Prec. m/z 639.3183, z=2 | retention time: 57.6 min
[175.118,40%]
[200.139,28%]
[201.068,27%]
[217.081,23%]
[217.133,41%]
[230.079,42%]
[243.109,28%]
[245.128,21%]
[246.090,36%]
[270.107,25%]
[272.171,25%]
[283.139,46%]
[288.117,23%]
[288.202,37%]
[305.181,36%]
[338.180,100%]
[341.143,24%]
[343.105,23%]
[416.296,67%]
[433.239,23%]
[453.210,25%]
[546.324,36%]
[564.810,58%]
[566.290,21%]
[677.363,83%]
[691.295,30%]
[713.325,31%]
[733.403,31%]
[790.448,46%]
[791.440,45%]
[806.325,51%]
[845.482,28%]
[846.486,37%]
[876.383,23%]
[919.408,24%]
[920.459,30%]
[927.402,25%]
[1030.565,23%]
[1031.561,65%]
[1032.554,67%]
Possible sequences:
* MNNQIMLQSAK, 99%
Modified residues: none
Monoisotopic mass: 1276.6268 Da
Precursor mass error: -3.7 ppm
Explained intensity: 25%
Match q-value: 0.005
Precursor neutral mass: 1276.622 Da
Order not shown by the fragments: M1-N2, N3-Q4, S9-K11
Fragment matches: [(200.139, "y2-H2O"), (246.090, "b2"), (305.181, "y3"), (343.105, "b3-NH3"), (433.239, "y4"), (546.324, "y5"), (677.363, "y6"), (790.448, "y7"), (1032.554, "y9")]

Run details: The protease used was trypsin. For these measurements the instrument was Q Exactive.